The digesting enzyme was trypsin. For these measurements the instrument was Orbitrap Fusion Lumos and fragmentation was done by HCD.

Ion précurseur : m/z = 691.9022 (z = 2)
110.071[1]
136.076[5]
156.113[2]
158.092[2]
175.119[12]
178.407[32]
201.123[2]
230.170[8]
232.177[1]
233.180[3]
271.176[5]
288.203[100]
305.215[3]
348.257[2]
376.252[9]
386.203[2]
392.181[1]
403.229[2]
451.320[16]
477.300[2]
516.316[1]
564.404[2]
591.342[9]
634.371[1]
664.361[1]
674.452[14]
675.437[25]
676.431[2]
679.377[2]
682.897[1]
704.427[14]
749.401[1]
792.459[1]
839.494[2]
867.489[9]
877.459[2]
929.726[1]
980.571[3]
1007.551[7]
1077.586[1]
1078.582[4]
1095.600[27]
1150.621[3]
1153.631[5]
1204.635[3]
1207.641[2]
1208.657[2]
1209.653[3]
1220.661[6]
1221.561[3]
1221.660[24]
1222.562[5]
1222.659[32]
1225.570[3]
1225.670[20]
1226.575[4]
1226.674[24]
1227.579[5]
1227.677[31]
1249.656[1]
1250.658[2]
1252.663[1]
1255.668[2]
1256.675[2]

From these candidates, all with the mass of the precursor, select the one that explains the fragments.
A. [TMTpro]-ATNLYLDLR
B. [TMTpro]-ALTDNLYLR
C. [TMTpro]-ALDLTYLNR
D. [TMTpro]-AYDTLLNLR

Selected: A, [TMTpro]-ATNLYLDLR. Matched ions (b and y): 14 for A, 5 for B, 3 for C and 5 for D.

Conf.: confident, 99%
Fragment assignments: 136.076 imm(Y) | 158.092 y(1)-NH3 | 175.119 y(1) | 271.176 y(2)-NH3 | 288.203 y(2) | 305.215 intact tag | 348.257 a(1) | 376.252 b(1) | 386.203 y(3)-NH3 | 392.181 int(YLD) | 403.229 y(3) | 477.300 b(2) | 516.316 y(4) | 591.342 b(3) | 676.431 a(4) | 679.377 y(5) | 682.897 parent-H2O²⁺ | 704.427 b(4) | 792.459 y(6) | 839.494 a(5) | 867.489 b(5) | 980.571 b(6) | 1007.551 y(8) | 1077.586 b(7)-H2O | 1078.582 b(7)-NH3 | 1095.600 b(7)